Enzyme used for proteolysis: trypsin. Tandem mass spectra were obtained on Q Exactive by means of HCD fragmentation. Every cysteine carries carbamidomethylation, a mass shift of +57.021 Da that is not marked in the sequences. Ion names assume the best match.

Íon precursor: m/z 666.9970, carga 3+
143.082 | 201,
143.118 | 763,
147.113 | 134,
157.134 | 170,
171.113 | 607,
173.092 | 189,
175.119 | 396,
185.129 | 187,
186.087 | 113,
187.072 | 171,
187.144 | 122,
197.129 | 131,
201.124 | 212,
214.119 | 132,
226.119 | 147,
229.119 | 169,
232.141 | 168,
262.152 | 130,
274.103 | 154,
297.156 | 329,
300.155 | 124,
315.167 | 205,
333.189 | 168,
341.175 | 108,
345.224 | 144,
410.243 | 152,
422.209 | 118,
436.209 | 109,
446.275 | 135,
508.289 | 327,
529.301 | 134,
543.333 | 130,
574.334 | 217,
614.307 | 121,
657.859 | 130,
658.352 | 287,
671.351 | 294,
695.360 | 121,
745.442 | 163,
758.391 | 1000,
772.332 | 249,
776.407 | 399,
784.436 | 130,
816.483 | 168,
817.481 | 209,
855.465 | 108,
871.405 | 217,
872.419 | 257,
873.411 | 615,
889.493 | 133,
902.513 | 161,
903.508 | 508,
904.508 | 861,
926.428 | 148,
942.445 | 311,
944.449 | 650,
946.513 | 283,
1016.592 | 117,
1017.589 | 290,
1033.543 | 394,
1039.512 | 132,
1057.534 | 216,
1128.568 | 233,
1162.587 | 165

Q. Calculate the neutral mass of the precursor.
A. Take the m/z, subtract 1.00728, multiply what remains by 3, and you get 1997.969 Da.

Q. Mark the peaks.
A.
  175.12 y1+ +R
  232.14 y2+ +G
  345.22 y3+ +L
  508.29 y4+ +Y
  671.35 y5+ +Y
  758.39 y6+ +S
  873.41 y7+ +N(deam)
  944.45 y8+ +A
  1057.53 y9+ +L
  1128.57 y10+ +A
  171.11 b2+ +AV
  871.41 b9+
  942.45 b10+ +A
  1039.51 y9-H2O+
  143.12 a2+
  157.13 int AL-CO
  185.13 int AL
  186.09 int QG
  187.07 int AN(deam)
  274.10 int AN(deam)S
  300.16 int LAN(deam)

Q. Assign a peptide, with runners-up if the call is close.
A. AVAQGQCGVALAN(deam)SYYLGR 99%

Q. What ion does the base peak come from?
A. The ion observed at m/z 758.391 is y6+. It represents the last 6 residues (SYYLGR), charge 1+.

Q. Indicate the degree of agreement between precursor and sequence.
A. The calculated value is m/z 666.9949, and the resulting error is +3.1 ppm.